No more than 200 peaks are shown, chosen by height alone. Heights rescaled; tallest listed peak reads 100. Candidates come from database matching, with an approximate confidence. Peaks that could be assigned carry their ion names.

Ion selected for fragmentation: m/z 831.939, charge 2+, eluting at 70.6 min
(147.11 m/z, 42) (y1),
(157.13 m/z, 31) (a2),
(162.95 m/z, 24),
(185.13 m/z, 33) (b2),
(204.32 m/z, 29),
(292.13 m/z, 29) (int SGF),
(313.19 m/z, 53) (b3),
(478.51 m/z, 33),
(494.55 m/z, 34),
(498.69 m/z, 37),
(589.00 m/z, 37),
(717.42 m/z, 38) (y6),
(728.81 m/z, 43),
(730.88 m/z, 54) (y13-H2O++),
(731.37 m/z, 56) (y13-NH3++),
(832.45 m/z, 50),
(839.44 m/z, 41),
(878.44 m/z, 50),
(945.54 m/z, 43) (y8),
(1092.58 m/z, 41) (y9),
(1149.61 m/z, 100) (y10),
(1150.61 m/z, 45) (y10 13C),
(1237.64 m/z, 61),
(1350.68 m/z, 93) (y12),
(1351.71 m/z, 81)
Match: LAQNSGFDLQETLVK (0.99)
Modifications: none
Calculated mass: 1661.8625 Da
Explained intensity: 56%
Bond coverage: 7 of 14
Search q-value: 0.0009
Protein's organism: Homo sapiens
Measured neutral mass: 1661.863 Da
Residues the ladder does not order: L1-A2, N4-S5, D8-L9, Q10-V14

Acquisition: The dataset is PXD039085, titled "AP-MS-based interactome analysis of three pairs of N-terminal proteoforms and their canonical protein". Organism: Homo sapiens. Sample details: strain: HEK293T; material: cells (anti-FLAG pull-down from lysate); treatment: bait PAIP1-FLAG canonical (full-length). Proteins were proteolysed with trypsin. Acquisition details: instrument Q Exactive HF, fragmentation HCD.